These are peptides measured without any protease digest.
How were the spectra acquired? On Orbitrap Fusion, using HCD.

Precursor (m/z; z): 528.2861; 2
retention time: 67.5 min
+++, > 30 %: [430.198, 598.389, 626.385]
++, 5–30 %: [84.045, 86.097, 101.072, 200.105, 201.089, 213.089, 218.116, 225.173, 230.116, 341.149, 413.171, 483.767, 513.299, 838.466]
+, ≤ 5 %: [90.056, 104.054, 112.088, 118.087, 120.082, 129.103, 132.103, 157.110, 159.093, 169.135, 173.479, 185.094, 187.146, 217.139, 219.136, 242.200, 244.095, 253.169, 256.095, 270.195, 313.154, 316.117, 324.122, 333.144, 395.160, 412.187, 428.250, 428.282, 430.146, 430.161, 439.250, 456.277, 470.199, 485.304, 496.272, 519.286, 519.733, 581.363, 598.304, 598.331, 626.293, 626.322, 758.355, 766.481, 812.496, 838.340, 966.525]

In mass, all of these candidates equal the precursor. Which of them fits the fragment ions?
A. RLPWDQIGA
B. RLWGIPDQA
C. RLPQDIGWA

Option B. The matched b and y ions number 4 for A, 11 for B and 4 for C.

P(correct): 99%
Marked peaks: 84.045 [imm. Q-NH3] | 86.097 [imm. L/I] | 90.056 [y1] | 101.072 [imm. Q] | 112.088 [imm. R-NH3] | 159.093 [imm. W] | 185.094 [PD-CO internal] | 200.105 [y2-H2O] | 201.089 [y2-NH3] | 213.089 [PD internal] | 218.116 [y2] | 242.200 [a2] | 244.095 [DQ internal] | 253.169 [b2-NH3] | 270.195 [b2] | 316.117 [y3-NH3] | 333.144 [y3] | 341.149 [PDQ internal] | 412.187 [y4-H2O] | 413.171 [y4-NH3] | 428.282 [a3] | 430.198 [y4] | 439.250 [b3-NH3] | 456.277 [b3] | 483.767 [b8^2+] | 485.304 [a4] | 496.272 [b4-NH3] | 513.299 [b4] | 519.286 [prec-H2O^2+] | 598.389 [a5] | 626.385 [b5] | 838.466 [b7] | 966.525 [b8]